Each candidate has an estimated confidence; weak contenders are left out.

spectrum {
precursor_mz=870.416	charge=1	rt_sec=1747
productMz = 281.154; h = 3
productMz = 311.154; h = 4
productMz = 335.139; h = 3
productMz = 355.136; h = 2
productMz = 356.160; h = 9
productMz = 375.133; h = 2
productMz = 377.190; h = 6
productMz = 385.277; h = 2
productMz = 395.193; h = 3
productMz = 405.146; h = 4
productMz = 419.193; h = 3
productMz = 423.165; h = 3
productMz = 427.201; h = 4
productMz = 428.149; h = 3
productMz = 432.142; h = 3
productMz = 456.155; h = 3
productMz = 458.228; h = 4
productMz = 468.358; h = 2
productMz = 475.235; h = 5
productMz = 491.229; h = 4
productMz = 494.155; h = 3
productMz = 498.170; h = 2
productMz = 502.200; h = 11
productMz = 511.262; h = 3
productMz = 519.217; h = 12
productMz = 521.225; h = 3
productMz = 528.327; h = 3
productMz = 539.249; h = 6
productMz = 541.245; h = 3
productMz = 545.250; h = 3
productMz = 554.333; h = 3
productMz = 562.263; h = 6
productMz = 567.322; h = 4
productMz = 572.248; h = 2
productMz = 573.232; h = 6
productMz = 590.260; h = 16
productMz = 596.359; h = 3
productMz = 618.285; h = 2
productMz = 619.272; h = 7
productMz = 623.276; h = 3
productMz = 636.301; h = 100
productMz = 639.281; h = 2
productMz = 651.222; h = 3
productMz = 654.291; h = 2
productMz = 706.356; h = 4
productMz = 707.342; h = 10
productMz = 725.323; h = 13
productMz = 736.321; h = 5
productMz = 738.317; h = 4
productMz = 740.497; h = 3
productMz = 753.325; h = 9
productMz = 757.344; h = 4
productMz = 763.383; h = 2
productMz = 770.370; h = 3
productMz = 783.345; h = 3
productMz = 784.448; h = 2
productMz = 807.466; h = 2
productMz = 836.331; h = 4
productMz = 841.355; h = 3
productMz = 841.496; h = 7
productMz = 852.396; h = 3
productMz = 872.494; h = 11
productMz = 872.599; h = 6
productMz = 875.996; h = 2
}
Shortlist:
1) YAPSGNYV (prob. 0.99)
Molecular formula: C40H55N9O13
Monoisotopic mass: 869.3919 Da
Share of listed intensity explained: 58%
Backbone bonds with an ion: 7 of 7
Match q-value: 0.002
Neutral mass: 869.409 Da
Peak annotations: y2 = 281.154, internal GNY = 335.139, internal PSGN = 356.160, y3-18 = 377.190, y3 = 395.193, b4 = 419.193, internal PSGNY = 519.217, y5 = 539.249, a6 = 562.263, b6-18 = 572.248, b6-17 = 573.232, b6 = 590.260, y6-18 = 618.285, y6-17 = 619.272, y6 = 636.301, y7 = 707.342, a7 = 725.323, b7 = 753.325, precursor-18 = 852.396

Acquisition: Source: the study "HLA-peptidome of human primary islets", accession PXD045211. The biological material was derived from Homo sapiens. The workflow contained no protease digestion step. Acquired on timsTOF SCP.